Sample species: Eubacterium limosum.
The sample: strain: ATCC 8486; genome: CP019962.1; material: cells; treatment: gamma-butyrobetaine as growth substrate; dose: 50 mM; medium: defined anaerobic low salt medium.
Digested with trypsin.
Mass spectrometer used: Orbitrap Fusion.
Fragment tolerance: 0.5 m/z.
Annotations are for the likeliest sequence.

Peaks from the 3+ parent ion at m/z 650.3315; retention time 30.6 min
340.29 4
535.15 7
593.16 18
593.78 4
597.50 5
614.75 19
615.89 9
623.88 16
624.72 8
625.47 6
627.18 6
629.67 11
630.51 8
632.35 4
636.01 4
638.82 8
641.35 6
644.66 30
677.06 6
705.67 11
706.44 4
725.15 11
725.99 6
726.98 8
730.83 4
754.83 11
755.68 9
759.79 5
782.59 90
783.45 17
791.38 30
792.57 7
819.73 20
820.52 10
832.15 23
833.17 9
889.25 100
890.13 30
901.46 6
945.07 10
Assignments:
| m/z | ion |
|---|---|
| 725.15 | y(14)(2+) |
| 782.59 | y(15)(2+) |
| 832.15 | y(16)(2+) |
| 889.25 | y(17)(2+) |
| 593.16 | y(17)(3+) |
| 754.83 | b(16)(2+) |
| 644.66 | parent-H2O(3+) |
Assignment: ATNVDSLAISIGTAHGMYK, 0.99
Mods: none | Molecular formula: C84H137N23O28S | Calculated monoisotopic mass: 1947.9724 Da | Error: +0.1 ppm | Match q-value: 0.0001 | Residues whose order the peaks leave open: A1-T2, S6-G16, M17-K19